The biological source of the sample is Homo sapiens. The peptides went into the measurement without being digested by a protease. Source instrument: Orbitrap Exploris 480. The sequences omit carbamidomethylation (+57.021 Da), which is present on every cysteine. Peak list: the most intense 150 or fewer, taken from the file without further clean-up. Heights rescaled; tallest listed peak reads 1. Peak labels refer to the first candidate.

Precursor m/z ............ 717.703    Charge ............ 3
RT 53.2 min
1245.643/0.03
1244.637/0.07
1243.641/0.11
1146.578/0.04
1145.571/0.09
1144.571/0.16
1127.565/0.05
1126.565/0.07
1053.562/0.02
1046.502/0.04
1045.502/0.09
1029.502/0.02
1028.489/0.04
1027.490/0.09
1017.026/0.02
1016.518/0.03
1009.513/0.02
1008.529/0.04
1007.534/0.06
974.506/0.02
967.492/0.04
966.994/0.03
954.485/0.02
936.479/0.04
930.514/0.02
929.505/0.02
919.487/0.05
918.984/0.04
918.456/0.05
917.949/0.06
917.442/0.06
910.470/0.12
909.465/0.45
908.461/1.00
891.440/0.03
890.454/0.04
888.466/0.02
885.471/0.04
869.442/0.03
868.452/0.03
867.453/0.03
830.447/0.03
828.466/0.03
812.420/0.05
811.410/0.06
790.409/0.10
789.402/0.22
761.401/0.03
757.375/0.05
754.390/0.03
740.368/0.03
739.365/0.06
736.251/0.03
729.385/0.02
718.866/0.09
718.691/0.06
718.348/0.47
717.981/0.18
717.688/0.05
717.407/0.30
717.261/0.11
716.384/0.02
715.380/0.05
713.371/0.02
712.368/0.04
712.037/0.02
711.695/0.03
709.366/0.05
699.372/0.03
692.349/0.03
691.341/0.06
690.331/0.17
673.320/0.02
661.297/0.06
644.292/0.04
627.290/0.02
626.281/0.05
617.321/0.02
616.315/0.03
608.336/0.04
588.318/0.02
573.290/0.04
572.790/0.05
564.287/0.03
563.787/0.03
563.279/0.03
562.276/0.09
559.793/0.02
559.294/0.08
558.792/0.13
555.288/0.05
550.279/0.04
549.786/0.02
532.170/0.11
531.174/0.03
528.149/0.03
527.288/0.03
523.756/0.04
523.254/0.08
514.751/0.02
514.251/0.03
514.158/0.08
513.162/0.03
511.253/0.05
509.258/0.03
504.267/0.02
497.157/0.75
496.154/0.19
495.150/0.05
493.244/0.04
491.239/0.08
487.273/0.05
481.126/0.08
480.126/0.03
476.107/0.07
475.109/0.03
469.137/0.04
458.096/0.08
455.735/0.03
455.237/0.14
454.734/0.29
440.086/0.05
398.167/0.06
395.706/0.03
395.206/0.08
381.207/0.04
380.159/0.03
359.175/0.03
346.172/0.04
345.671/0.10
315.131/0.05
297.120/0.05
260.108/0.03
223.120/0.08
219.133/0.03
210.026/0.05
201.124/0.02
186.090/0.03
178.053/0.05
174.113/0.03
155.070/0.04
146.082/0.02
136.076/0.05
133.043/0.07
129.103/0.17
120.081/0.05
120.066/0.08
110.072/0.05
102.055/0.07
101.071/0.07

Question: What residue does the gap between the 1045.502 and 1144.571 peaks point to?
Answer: The gap equals 99.069 and corresponds to valine (V), which has a residue mass of 99.068.

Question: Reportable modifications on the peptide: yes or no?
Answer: None.

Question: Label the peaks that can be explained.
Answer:
120.066 y(1) +T
219.133 y(2) +V
555.288 y(5) +HAQ
754.390 y(7) +QA
811.410 y(8) +G
908.461 y(9) +P
454.734 y(9)^2
1007.534 y(10) +V
504.267 y(10)^2
918.984 y(17)^2
315.131 b(3) +EGQ
644.292 b(6) +TLD
757.375 b(7) +L
885.471 b(8) +K
1045.502 b(9) +C
523.254 b(9)^2
1144.571 b(10) +V
572.790 b(10)^2
1243.641 b(11) +V
966.994 b(18)^2
1016.518 b(19)^2 +V
201.124 y(2)-H2O
890.454 y(9)-H2O
891.440 y(9)-NH3
297.120 b(3)-H2O
398.167 b(4)-H2O
511.253 b(5)-H2O
626.281 b(6)-H2O
739.365 b(7)-H2O
867.453 b(8)-H2O
1027.490 b(9)-H2O
514.251 b(9)-H2O^2
1126.565 b(10)-H2O
102.055 a(1)
729.385 a(7)
711.695 p-H2O^3
186.090 int(GQ)
260.108 int(CV)
359.175 int(CVV)
487.273 int(KCVV)
491.239 int(PGQAH)
562.276 int(PGQAHA)
101.071 imm. Q
110.072 imm. H
133.043 imm. C(cam)
455.237 y(9)^2 isotope
455.735 y(9)^2 2nd isotope
514.751 b(9)-H2O^2 isotope
523.756 b(9)^2 isotope
563.279 int(PGQAHA) isotope
573.290 b(10)^2 isotope
740.368 b(7)-H2O isotope
812.420 y(8) isotope
868.452 b(8)-H2O isotope
909.465 y(9) isotope
910.470 y(9) 2nd isotope
919.487 y(17)^2 isotope
967.492 b(18)^2 isotope
1008.529 y(10) isotope
1017.026 b(19)^2 isotope
1028.489 b(9)-H2O isotope
1046.502 b(9) isotope
1127.565 b(10)-H2O isotope
1145.571 b(10) isotope
1146.578 b(10) 2nd isotope
1244.637 b(11) isotope
1245.643 b(11) 2nd isotope

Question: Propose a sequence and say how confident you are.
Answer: EGQTLDLKCVVPGQAHAQVT (99%)

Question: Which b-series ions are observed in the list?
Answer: b3, b6, b7, b8, b9, b10, b11, b18 and b19.

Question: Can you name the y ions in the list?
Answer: y1, y2, y5, y7, y8, y9, y10 and y17.